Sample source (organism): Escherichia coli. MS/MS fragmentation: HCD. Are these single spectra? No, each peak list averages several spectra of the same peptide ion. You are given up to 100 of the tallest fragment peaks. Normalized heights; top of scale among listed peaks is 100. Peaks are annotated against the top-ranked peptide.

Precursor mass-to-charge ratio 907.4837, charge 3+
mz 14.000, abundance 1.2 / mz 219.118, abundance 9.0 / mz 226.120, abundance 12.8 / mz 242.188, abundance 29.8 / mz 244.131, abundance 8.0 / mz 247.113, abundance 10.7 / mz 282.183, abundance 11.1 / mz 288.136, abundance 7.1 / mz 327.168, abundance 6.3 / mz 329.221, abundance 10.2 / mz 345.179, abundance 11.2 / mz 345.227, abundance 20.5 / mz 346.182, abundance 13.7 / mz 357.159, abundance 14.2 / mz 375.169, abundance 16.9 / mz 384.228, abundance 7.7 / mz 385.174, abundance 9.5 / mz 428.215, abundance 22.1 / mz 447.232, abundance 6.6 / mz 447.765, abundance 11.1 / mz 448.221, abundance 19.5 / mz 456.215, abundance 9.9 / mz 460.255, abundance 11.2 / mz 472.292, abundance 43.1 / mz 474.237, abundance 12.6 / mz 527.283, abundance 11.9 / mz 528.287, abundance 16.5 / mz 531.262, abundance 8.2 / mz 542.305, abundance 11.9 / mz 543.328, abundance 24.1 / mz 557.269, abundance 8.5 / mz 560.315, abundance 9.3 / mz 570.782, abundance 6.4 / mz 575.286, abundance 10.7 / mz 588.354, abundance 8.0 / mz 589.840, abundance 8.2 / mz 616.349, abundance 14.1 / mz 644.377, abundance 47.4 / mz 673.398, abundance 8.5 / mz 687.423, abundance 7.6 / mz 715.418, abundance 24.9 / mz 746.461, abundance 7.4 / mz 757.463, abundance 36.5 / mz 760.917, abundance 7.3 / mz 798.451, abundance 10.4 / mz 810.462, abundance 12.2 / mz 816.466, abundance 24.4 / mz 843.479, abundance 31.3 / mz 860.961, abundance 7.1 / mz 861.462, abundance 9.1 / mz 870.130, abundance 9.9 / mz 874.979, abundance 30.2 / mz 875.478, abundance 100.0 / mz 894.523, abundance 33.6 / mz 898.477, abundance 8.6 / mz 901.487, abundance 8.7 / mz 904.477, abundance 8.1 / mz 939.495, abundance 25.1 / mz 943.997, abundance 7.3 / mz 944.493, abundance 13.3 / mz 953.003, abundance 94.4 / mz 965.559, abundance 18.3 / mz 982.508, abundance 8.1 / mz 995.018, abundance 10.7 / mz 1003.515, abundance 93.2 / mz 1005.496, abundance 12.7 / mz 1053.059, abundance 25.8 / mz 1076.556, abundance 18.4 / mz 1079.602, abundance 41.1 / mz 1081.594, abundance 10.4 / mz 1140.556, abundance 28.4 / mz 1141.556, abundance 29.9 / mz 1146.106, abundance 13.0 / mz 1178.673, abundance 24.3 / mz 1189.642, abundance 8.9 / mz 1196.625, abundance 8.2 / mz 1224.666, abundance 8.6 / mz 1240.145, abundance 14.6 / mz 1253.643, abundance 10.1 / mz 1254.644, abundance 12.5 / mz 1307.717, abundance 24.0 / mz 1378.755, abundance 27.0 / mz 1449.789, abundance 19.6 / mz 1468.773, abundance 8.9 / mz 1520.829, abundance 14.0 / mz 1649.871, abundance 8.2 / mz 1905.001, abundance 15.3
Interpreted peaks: b2 (242.188); int. APL (282.183); int. TW (288.136); b3 (329.221); int. STW-H2O (357.159); int. STW (375.169); int. PSAE (385.174); y8++ (447.765); int. PSAEA (456.215); y4 (472.292); int. STWV (474.237); y5 (543.328); a5 (588.354); y11++ (589.840); b5 (616.349); y6 (644.377); a6 (687.423); b6 (715.418); y7 (757.463); y15++ (760.917); b7-H2O (798.451); b7 (816.466); y17++ (860.961); y17++ isotope (861.462); y8 (894.523); precursor-H2O+++ (901.487); y18++ (904.477); y19-H2O++ (943.997); y19-NH3++ (944.493); y19++ (953.003); y9 (965.559); b19++ (982.508); y20-NH3++ (995.018); y21++ (1053.059); y10 (1079.602); y22++ (1146.106); y11 (1178.673); y23++ (1196.625); y24++ (1240.145); b12-NH3 (1254.644); y12 (1307.717); y13 (1378.755); y14 (1449.789); y15 (1520.829); y16 (1649.871); y19 (1905.001)
Sequences that fit: {"LKSTWVTPSAEAAAEVNAHLTAPLSR": "99%"}
Mods: none; Elemental formula: C120H194N34O38; Theoretical neutral mass: 2719.4293 Da; Source protein: tRNA uridine 5-carboxymethylaminomethyl modification enzyme MnmG (mnmG, P0A6U3); Protein positions: 480-505; Organism: Escherichia coli; Stretches of unproven order: L1-K2, P23-R26